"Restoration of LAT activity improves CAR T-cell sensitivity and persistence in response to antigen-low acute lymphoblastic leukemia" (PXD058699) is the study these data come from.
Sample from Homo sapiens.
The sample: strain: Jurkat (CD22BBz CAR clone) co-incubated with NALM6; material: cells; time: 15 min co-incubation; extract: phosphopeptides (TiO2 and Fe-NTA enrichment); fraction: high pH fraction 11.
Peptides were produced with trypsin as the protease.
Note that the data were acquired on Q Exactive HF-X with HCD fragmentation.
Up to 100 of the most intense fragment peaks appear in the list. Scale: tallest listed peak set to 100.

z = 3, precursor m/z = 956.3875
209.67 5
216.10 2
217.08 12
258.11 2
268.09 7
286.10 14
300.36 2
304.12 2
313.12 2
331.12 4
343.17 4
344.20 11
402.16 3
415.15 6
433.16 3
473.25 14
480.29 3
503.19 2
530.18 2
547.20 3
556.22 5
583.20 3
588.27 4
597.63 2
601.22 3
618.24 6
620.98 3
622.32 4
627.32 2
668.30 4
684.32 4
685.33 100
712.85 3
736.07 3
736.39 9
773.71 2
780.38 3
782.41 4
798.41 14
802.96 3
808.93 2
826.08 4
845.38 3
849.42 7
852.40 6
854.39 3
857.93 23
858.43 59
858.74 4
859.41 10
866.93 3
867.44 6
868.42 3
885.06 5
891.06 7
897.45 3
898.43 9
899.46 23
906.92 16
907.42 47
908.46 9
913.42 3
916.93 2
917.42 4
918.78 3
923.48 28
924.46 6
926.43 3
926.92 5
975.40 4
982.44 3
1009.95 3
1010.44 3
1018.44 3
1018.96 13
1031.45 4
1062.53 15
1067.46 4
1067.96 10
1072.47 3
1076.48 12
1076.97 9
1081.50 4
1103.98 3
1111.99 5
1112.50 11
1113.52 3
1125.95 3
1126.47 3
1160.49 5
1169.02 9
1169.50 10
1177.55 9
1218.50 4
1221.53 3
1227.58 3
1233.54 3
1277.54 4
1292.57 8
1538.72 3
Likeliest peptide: DTSENADGQS[Phospho]DENK[Label:2H(4)]DDYTIPDEYR[Label:13C(6)] (confidence 0.99)
PTMs: phosphorylation on S10, a SILAC label on K14 and a heavy SILAC label on R24 | Chemical formula: C106[13C]6H162[2H]4N31O55P | Calculated mass: 2866.1336 Da | Error: +2.5 ppm | Share of listed intensity explained: 44% | Taxon: Homo sapiens | Stretches of unproven order: D1-T2, G8-Q9, S10-E12, Y23-R24
Assigned peaks: 685.33 y5, 899.46 y7, 1062.53 y8, 286.10 b3-H2O, 473.25 y3, 798.41 y6, 1018.96 y17-H3PO4 2+, 217.08 b2, 1076.48 y18-H3PO4 2+, 1112.50 y19-H3PO4 2+ isotope, 344.20 y2, 1067.96 y17 2+, 1177.55 y9, 1169.02 y20-H3PO4 2+, 1292.57 y10, 415.15 b4-H2O, 618.24 b6, 1111.99 y19-H3PO4 2+, 331.12 int. SEN, 343.17 y5 2+, 668.30 y5-NH3, 975.40 y15 2+, 588.27 y4, 402.16 int. SENA, 926.43 y15-H3PO4 2+, 433.16 b4, 601.22 b6-NH3, 1233.54 y21-H3PO4 2+, 712.85 y11 2+, 1538.72 y12, 547.20 b5, 530.18 b5-NH3, 313.12 int. SEN-H2O, 304.12 b3